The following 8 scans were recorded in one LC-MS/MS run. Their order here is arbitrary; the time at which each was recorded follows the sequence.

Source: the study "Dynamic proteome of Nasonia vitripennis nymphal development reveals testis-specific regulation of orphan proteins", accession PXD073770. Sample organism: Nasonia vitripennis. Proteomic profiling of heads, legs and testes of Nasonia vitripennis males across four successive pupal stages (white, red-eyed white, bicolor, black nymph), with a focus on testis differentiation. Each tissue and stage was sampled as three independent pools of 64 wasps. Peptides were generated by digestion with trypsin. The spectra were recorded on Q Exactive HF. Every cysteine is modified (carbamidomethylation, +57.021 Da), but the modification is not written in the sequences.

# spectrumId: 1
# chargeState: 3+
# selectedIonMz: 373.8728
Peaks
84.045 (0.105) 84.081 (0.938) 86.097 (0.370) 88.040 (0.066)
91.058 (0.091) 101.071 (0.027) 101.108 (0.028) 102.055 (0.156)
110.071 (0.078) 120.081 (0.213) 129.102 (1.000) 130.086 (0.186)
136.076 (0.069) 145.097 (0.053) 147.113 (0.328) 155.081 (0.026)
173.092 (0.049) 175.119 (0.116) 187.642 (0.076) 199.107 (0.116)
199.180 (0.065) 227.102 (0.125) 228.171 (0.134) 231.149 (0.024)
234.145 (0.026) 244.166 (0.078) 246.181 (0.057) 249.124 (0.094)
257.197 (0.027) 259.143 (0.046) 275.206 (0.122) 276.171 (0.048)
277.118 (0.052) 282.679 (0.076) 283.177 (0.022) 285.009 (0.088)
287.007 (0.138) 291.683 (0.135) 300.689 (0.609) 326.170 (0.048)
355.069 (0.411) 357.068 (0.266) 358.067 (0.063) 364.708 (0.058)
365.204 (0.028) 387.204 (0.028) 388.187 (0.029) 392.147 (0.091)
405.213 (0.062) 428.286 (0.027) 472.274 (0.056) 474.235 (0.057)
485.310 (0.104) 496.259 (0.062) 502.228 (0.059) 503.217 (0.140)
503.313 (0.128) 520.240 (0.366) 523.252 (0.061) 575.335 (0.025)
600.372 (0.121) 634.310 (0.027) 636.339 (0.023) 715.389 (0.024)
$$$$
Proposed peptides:
1. KFEDPEVKK	firm
Peak annotations: 147.11 -> y1; 275.21 -> y2; 187.64 -> y3^2; 503.31 -> y4; 600.37 -> y5; 300.69 -> y5^2; 496.26 -> y8^2; 276.17 -> b2; 405.21 -> b3; 520.24 -> b4; 129.10 -> y1-H2O; 130.09 -> y1-NH3; 257.20 -> y2-H2O; 485.31 -> y4-H2O; 291.68 -> y5-H2O^2; 259.14 -> b2-NH3; 387.20 -> b3-H2O; 388.19 -> b3-NH3; 502.23 -> b4-H2O; 503.22 -> b4-NH3; 101.11 -> a1; 326.17 -> internal-PEV; 392.15 -> internal-FED; 84.05 -> Imm-E-H2O; 84.08 -> Imm-K-NH3; 88.04 -> Imm-D; 102.06 -> Imm-E; 120.08 -> Imm-F
Retention time: 13.1 min

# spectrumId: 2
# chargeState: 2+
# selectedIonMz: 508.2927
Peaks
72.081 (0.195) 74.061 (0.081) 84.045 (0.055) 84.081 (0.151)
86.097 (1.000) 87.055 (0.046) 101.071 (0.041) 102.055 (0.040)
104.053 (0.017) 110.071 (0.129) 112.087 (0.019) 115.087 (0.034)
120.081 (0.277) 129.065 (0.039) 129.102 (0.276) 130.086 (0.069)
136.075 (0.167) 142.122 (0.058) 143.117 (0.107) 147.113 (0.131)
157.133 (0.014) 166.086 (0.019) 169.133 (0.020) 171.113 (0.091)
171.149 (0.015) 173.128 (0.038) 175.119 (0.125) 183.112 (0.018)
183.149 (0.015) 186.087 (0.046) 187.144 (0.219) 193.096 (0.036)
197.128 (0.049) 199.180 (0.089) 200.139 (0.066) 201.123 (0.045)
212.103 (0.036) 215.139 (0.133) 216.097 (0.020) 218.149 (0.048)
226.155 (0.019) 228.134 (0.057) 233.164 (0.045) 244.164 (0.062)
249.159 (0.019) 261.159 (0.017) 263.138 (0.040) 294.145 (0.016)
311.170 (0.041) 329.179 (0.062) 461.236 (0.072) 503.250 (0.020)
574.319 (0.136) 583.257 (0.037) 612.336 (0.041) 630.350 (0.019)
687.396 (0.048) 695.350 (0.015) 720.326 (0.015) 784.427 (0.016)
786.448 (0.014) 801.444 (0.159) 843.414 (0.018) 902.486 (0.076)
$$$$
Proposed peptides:
1. ITNILNEAK	firm
Peak annotations: 147.11 -> y1; 218.15 -> y2; 461.24 -> y4; 574.32 -> y5; 687.40 -> y6; 801.44 -> y7; 902.49 -> y8; 215.14 -> b2; 329.18 -> b3; 129.10 -> y1-H2O; 130.09 -> y1-NH3; 200.14 -> y2-H2O; 201.12 -> y2-NH3; 784.43 -> y7-NH3; 197.13 -> b2-H2O; 311.17 -> b3-H2O; 187.14 -> a2; 216.10 -> internal-TN; 228.13 -> internal-NI; 74.06 -> Imm-T; 84.05 -> Imm-E-H2O; 84.08 -> Imm-K-NH3; 86.10 -> Imm-L/I; 87.06 -> Imm-N; 102.06 -> Imm-E
Retention time: 41.5 min

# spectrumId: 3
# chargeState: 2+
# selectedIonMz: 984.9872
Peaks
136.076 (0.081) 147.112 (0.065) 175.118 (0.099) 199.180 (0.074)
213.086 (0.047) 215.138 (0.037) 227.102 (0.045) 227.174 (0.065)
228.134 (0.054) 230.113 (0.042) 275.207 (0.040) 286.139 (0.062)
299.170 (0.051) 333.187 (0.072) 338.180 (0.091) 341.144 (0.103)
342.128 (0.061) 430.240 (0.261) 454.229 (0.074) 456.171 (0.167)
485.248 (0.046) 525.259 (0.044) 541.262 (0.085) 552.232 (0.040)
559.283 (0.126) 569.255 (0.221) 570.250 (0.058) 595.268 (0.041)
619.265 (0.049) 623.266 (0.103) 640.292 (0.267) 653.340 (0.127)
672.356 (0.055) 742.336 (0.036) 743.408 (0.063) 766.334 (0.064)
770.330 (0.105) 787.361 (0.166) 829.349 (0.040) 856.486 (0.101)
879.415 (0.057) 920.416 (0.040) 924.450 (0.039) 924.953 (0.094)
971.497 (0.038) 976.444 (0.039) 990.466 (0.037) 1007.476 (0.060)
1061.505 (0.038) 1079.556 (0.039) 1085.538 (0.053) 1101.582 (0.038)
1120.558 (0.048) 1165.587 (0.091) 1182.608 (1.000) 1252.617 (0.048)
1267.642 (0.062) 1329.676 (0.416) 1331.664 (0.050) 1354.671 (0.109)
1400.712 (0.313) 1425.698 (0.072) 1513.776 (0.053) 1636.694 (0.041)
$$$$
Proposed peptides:
1. DPENLAFPNDLAIEPASR	firm
Peak annotations: 175.12 -> y1; 333.19 -> y3; 430.24 -> y4; 559.28 -> y5; 743.41 -> y7; 856.49 -> y8; 1182.61 -> y11; 1329.68 -> y12; 1400.71 -> y13; 213.09 -> b2; 342.13 -> b3; 456.17 -> b4; 569.26 -> b5; 640.29 -> b6; 787.36 -> b7; 1165.59 -> y11-NH3; 552.23 -> b5-NH3; 623.27 -> b6-NH3; 770.33 -> b7-NH3; 541.26 -> a5; 227.10 -> internal-PE; 228.13 -> internal-NL; 299.17 -> internal-NLA; 341.14 -> internal-PEN; 454.23 -> internal-PENL
Another precursor seems to contribute: GTTGTQASFLQLFNGDGEK (2+), giving 147.11 -> y1; 619.27 -> y6; 766.33 -> y7; 879.42 -> y8; 1007.48 -> y9; 1120.56 -> y10; 1425.70 -> y13
Retention time: 80.9 min

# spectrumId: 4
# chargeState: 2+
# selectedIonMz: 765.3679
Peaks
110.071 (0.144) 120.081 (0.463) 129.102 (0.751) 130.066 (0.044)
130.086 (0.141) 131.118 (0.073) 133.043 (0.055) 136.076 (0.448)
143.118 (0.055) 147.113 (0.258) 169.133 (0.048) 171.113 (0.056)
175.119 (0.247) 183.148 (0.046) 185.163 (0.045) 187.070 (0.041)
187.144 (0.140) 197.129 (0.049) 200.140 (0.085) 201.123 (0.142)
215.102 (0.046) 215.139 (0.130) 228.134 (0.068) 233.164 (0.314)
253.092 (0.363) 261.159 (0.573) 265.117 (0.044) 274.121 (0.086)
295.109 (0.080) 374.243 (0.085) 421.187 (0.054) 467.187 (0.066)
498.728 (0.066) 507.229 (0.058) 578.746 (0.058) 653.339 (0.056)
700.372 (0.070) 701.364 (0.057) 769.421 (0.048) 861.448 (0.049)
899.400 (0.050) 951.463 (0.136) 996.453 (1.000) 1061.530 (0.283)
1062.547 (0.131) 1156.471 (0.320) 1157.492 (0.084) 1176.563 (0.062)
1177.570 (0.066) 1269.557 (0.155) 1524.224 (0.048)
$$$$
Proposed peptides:
1. FLLCPTQYCATR	firm
Peak annotations: 175.12 -> y1; 507.23 -> y4; 899.40 -> y7; 996.45 -> y8; 498.73 -> y8^2; 1156.47 -> y9; 578.75 -> y9^2; 1269.56 -> y10; 261.16 -> b2; 374.24 -> b3; 233.16 -> a2; 274.12 -> internal-LC; 120.08 -> Imm-F; 133.04 -> Imm-C(cam); 136.08 -> Imm-Y
Retention time: 62.5 min

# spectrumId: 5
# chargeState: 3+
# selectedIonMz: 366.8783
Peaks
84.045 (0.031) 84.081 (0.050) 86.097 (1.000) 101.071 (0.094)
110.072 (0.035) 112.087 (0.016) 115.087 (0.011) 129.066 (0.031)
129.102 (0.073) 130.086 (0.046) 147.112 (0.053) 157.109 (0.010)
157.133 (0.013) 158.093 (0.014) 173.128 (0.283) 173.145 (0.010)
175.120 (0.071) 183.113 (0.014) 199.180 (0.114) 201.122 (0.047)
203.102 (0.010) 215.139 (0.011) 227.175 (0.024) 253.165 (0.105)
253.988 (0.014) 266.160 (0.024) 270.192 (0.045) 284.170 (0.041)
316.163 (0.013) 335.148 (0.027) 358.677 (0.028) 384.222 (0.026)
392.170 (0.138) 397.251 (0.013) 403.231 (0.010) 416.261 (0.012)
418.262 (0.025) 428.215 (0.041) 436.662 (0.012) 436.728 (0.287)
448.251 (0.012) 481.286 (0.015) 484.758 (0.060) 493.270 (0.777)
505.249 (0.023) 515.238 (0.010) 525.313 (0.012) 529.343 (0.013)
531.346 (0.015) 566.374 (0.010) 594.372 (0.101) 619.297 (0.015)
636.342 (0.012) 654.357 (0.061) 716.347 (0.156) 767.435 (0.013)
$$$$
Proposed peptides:
1. IIRPNLGCR	firm
Peak annotations: 175.12 -> y1; 335.15 -> y2; 392.17 -> y3; 505.25 -> y4; 619.30 -> y5; 716.35 -> y6; 358.68 -> y6^2; 436.73 -> y7^2; 493.27 -> y8^2; 227.18 -> b2; 594.37 -> b5; 157.11 -> y1-H2O; 158.09 -> y1-NH3; 428.22 -> y7-NH3^2; 484.76 -> y8-NH3^2; 199.18 -> a2; 566.37 -> a5; 270.19 -> internal-IR; 481.29 -> internal-IRPN; 86.10 -> Imm-L/I; 112.09 -> Imm-R-NH3
Retention time: 27.0 min

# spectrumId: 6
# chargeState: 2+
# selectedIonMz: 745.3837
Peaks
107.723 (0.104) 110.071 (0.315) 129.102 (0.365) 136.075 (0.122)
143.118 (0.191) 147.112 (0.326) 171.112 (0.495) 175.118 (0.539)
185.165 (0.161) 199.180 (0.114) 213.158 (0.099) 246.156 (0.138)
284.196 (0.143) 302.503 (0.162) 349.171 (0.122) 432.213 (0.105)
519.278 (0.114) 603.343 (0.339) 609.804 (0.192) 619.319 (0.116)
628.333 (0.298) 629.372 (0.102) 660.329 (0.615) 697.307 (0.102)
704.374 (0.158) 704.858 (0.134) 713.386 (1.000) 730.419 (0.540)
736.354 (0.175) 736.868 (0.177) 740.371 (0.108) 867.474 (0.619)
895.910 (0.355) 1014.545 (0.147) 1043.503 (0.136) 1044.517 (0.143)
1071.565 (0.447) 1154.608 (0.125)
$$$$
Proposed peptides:
1. AVTM(ox)GFHTNQLVR	firm
Peak annotations: 175.12 -> y1; 629.37 -> y5; 730.42 -> y6; 867.47 -> y7; 1014.55 -> y8; 1071.57 -> y9; 609.80 -> y10^2; 660.33 -> y11^2; 171.11 -> b2; 713.39 -> y6-NH3; 1154.61 -> y10-CH4SO; 628.33 -> y11-CH4SO^2; 143.12 -> a2; 736.87 -> parent-NH3^2; 185.17 -> internal-LV-CO; 213.16 -> internal-LV; 110.07 -> Imm-H
Retention time: 34.0 min

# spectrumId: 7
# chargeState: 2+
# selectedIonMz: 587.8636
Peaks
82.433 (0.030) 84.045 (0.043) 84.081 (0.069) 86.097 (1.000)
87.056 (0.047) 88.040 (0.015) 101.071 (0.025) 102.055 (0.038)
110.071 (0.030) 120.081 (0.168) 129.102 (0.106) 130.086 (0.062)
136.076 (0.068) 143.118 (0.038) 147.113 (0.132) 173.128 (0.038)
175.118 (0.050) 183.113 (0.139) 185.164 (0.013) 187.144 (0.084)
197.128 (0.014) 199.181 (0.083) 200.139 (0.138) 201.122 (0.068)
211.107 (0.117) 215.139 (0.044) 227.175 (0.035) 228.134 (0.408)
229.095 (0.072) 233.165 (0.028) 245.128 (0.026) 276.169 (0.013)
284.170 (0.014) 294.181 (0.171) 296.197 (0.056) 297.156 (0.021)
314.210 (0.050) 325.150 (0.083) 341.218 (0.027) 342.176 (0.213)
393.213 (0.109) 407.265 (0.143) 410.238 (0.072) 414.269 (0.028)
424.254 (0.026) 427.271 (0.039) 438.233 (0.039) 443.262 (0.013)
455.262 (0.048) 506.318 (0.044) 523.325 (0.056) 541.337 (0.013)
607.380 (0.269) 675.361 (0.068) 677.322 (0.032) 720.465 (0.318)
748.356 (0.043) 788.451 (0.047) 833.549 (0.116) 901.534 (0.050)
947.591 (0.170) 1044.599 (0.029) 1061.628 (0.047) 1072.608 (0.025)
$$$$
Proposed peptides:
1. LNNLITVLFK	firm
Peak annotations: 147.11 -> y1; 294.18 -> y2; 407.27 -> y3; 607.38 -> y5; 720.47 -> y6; 833.55 -> y7; 947.59 -> y8; 1061.63 -> y9; 228.13 -> b2; 342.18 -> b3; 455.26 -> b4; 129.10 -> y1-H2O; 130.09 -> y1-NH3; 276.17 -> y2-H2O; 1044.60 -> y9-NH3; 211.11 -> b2-NH3; 325.15 -> b3-NH3; 438.23 -> b4-NH3; 200.14 -> a2; 173.13 -> internal-TV-CO; 183.11 -> internal-TV-H2O; 187.14 -> internal-IT-CO; 197.13 -> internal-IT-H2O; 199.18 -> internal-LI-CO; 201.12 -> internal-TV; 215.14 -> internal-IT; 227.18 -> internal-LI; 229.10 -> internal-NN; 341.22 -> internal-NLI; 84.08 -> Imm-K-NH3; 86.10 -> Imm-L/I; 87.06 -> Imm-N; 120.08 -> Imm-F
Retention time: 84.0 min

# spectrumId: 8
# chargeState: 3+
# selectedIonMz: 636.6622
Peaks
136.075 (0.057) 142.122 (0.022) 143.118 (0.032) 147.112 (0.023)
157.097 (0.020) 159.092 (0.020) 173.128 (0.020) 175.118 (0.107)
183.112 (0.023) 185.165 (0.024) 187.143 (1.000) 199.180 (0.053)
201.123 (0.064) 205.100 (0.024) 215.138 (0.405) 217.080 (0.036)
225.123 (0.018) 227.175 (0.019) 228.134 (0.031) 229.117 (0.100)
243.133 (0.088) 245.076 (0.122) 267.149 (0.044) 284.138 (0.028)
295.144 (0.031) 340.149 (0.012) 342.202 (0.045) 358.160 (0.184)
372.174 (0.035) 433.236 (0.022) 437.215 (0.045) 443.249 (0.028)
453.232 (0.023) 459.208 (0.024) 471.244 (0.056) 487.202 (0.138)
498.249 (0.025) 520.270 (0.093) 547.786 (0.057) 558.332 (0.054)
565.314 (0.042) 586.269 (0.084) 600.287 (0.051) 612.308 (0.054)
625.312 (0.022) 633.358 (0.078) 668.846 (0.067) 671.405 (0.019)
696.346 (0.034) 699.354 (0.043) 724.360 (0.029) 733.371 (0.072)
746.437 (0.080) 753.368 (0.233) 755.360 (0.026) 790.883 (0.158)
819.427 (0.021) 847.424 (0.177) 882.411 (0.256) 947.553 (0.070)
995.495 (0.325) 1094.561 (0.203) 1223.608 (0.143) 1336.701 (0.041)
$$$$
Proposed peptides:
1. TLIDELEVIEGMKFDR	firm
Peak annotations: 175.12 -> y1; 437.22 -> y3; 565.31 -> y4; 696.35 -> y5; 753.37 -> y6; 882.41 -> y7; 995.50 -> y8; 498.25 -> y8^2; 1094.56 -> y9; 547.79 -> y9^2; 1223.61 -> y10; 612.31 -> y10^2; 1336.70 -> y11; 668.85 -> y11^2; 733.37 -> y12^2; 790.88 -> y13^2; 847.42 -> y14^2; 215.14 -> b2; 443.25 -> b4; 724.36 -> y12-H2O^2; 187.14 -> a2; 199.18 -> internal-LI-CO; 201.12 -> internal-ID-CO; 217.08 -> internal-DE-CO; 225.12 -> internal-EL-H2O; 227.18 -> internal-LI; 229.12 -> internal-ID; 243.13 -> internal-EL; 245.08 -> internal-DE; 340.15 -> internal-IDE-H2O; 342.20 -> internal-LID; 358.16 -> internal-IDE; 372.17 -> internal-ELE; 471.24 -> internal-LIDE; 487.20 -> internal-DELE
Retention time: 85.0 min